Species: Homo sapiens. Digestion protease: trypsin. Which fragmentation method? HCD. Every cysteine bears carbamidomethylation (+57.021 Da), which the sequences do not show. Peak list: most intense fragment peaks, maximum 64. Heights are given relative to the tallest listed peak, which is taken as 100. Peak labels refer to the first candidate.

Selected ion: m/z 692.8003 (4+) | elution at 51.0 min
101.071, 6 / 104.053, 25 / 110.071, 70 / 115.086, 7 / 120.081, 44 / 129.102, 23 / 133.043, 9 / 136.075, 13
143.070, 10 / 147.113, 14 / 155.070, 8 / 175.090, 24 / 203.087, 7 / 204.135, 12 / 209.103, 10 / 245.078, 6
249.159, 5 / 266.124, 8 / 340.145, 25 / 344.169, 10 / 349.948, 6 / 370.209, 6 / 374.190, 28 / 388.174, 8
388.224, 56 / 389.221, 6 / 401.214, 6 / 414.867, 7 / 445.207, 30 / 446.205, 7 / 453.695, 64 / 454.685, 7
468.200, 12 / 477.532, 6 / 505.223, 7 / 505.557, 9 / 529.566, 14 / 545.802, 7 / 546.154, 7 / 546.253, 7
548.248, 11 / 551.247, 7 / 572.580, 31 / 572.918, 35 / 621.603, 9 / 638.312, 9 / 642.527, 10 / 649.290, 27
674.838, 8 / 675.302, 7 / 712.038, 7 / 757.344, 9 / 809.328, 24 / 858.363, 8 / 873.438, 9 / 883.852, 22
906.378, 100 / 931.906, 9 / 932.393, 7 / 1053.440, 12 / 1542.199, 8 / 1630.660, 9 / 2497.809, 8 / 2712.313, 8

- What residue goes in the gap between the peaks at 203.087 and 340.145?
  The gap comes to 137.058. The residue that fits is histidine (H), residue mass 137.059.

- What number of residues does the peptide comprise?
  Residue count: 24.

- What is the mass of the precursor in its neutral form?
  2767.172 Da, which is the difference m/z − 1.00728 multiplied by 4.

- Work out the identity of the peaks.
  y1 at 147.113, y2 at 204.135, y4 at 388.224, y5 at 548.248, y6 at 649.290, y7 at 809.328, y8 at 906.378, y8^2 at 453.695, y9 at 1053.440, y15^2 at 883.852, b2 at 203.087, b3 at 340.145, b4 at 468.200, b6 at 638.312, b8^2 at 445.207, b14^3 at 529.566, b15^2 at 858.363, b15^3 at 572.580, b16^2 at 931.906, b16^3 at 621.603, y1-H2O at 129.102, y4-H2O at 370.209, b7-H2O at 757.344, a2 at 175.090, int(AH) at 209.103, int(DE) at 245.078, int(HQ) at 266.124, int(LGM[+15.9949]Q) at 446.205, immonium Q at 101.071, immonium M at 104.053, immonium H at 110.071, immonium F at 120.081, immonium C(cam) at 133.043, b15^3+i at 572.918

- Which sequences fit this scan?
  MAHQLGHNLGM[+15.9949]QHDEFPCTCPSGK
How sure: 0.99

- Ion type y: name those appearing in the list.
  y1, y2, y4, y5, y6, y7, y8, y9 and y15.